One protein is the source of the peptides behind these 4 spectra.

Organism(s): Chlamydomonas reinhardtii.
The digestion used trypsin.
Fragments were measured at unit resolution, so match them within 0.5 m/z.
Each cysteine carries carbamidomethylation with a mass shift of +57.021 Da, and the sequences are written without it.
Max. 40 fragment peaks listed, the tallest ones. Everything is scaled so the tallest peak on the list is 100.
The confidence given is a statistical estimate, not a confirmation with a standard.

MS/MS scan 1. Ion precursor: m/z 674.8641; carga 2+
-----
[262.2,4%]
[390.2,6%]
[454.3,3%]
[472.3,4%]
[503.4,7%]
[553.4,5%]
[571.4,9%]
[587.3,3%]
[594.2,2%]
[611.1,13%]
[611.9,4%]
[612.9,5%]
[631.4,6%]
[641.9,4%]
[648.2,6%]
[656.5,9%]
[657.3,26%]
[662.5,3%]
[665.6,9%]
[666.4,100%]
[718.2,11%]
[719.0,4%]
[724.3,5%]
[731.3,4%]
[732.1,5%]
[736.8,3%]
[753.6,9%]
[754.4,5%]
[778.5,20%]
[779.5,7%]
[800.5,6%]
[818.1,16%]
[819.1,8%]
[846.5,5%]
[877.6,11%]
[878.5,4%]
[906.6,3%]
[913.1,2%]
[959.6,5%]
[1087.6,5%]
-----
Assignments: y6 at 778.5, y7 at 877.6, b6 at 571.4, y4 at 503.4, y6 iso1 at 779.5, y3 at 390.2, y5 at 631.4, b9 at 959.6, b10 at 1087.6, b8 at 846.5, b6-18 at 553.4, y7 iso1 at 878.5, b5 at 472.3, y2 at 262.2, b5-18 at 454.3
Matches:
1. ASEALVFQLQSR, probability 99%

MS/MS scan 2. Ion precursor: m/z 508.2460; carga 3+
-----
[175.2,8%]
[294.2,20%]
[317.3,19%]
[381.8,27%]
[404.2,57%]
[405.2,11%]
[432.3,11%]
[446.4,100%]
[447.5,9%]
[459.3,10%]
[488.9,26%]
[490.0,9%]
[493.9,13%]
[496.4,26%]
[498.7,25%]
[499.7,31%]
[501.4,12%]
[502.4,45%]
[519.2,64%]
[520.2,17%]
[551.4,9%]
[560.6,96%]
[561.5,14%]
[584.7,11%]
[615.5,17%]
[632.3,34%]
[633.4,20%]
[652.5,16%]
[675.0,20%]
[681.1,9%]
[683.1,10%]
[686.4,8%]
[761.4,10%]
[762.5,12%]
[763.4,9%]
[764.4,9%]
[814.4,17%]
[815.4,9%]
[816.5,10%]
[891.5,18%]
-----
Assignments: b7^2 at 446.4, b9^2 at 560.6, y5 at 519.2, y4 at 404.2, prec-18^3 at 502.4, y6 at 632.3, b12^2 at 675.0, b2 at 294.2, b7 at 891.5, y11^2 at 615.5, y5 iso1 at 520.2, b8-18^2 at 493.9, b6 at 762.5, y4 iso1 at 405.2, y7 at 761.4, b9-18^2 at 551.4, y1 at 175.2
Matches:
1. HRPLEEELDGGDR, probability 99%

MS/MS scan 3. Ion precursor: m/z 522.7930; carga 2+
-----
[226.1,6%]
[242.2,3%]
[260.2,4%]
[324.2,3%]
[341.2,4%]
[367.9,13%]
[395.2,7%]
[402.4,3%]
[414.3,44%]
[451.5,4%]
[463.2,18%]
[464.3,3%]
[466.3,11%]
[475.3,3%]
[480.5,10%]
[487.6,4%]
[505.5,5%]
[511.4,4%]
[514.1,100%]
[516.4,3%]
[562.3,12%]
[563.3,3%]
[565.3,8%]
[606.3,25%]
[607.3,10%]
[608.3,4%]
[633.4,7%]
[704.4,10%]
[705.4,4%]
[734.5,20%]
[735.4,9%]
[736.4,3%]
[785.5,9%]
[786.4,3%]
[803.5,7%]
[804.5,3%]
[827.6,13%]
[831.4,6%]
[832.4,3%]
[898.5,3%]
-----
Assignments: prec-18^2 at 514.1, y4 at 463.2, y5 at 562.3, b5-17 at 466.3, y7 at 704.4, y8-18 at 785.5, b6-17 at 565.3, y6 at 633.4, y8 at 803.5, b4-17 at 395.2, b3 at 341.2, y7 iso1 at 705.4, b3-17 at 324.2, y8^2 at 402.4, b2 at 242.2, y9-18 at 898.5, y4 iso1 at 464.3, y8 iso1 at 804.5, y5 iso1 at 563.3
Matches:
1. QLVAAVNSSR, probability 99%

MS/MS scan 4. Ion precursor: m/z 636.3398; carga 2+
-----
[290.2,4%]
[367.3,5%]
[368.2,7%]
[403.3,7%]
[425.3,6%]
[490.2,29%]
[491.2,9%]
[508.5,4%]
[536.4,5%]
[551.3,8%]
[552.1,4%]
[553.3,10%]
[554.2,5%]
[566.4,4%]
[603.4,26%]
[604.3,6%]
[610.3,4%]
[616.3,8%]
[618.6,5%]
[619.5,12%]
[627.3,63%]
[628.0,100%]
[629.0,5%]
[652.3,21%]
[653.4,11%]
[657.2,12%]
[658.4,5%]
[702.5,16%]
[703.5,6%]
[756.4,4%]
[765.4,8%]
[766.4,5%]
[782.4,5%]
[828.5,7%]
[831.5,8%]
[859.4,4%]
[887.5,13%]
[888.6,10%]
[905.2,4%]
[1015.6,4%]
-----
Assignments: prec-18^2 at 627.3, y4 at 490.2, y5 at 603.4, b7-17 at 652.3, y6 at 702.5, y8 at 887.5, b7-17 iso1 at 653.4, b6-17 at 553.3, y4 iso1 at 491.2, b8-17 at 765.4, y3 at 403.3, b4-17 at 368.2, y6 iso1 at 703.5, y5 iso1 at 604.3, b5-17 at 425.3, b4-18 at 367.3, b8 at 782.4, b8-17 iso1 at 766.4, y9 at 1015.6, y2 at 290.2
Matches:
1. QGAQGQVLSLDR, probability 99%

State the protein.
Uncharacterized protein (CHLRE_09g396438v5, A0A2K3DEL6).